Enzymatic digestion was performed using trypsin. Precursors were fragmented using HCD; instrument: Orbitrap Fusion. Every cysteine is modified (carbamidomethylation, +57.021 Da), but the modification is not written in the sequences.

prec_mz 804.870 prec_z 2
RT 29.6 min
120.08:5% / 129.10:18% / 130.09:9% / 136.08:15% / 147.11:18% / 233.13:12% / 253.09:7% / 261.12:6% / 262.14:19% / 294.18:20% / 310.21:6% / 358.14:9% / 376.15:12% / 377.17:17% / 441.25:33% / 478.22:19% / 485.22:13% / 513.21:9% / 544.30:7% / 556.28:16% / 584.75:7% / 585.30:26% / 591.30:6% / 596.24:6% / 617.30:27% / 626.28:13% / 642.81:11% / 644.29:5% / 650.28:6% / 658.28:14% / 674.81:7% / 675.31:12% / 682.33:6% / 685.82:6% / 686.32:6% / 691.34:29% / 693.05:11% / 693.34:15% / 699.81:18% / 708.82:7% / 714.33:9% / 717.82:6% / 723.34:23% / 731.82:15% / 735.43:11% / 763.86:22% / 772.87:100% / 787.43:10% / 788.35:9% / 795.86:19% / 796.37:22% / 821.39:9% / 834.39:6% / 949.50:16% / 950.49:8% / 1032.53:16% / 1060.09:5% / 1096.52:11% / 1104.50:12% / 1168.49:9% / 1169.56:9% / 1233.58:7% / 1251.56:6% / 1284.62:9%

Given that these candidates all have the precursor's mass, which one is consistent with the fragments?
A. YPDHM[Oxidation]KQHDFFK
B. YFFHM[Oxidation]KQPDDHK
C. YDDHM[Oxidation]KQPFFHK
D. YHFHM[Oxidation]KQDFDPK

A, namely YPDHM[Oxidation]KQHDFFK. b and y ions matched: 20 for A, 3 for B, 3 for C and 3 for D.

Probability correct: 99%
Ion assignments: 120.08 is F immonium; 129.10 is y1-H2O; 130.09 is y1-NH3; 136.08 is Y immonium; 147.11 is y1; 233.13 is a2; 253.09 is int DH; 261.12 is b2; 294.18 is y2; 358.14 is b3-H2O; 376.15 is b3; 441.25 is y3; 485.22 is a4; 513.21 is b4; 556.28 is y4; 584.75 is b9++; 585.30 is y9-CH4SO++; 617.30 is y9++; 642.81 is y10-CH4SO++; 658.28 is b10++; 674.81 is y10++; 691.34 is y11-CH4SO++; 693.34 is y5; 714.33 is y11-H2O++; 723.34 is y11++; 731.82 is b11++; 772.87 is p-CH4SO++; 788.35 is b6; 795.86 is p-H2O++; 796.37 is p-NH3++; 821.39 is y6; 949.50 is y7; 1032.53 is y8-CH4SO; 1096.52 is y8; 1168.49 is b9; 1233.58 is y9; 1251.56 is b10-CH4SO; 1284.62 is y10-CH4SO